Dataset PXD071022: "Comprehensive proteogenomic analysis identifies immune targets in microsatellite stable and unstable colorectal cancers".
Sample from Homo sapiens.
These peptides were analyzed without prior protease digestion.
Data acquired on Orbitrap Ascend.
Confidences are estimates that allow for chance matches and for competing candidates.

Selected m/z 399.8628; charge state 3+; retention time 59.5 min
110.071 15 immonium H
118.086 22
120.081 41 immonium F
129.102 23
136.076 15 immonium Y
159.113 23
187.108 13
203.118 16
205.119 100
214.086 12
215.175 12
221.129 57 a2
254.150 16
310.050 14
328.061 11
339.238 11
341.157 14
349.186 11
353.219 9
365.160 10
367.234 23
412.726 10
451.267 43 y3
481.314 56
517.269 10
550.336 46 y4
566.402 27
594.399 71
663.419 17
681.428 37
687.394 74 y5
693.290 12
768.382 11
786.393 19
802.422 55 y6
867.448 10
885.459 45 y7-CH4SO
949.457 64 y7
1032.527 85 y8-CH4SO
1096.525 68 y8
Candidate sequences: {"TFM(ox)DHVLRY": "almost certain, 99%"}
PTMs: oxidation on M3
Formula: C54H80N14O15S
Explained intensity: 49%
Cleavages seen: 6 of 8
Organism: Homo sapiens
Stretches of unproven order: L7-Y9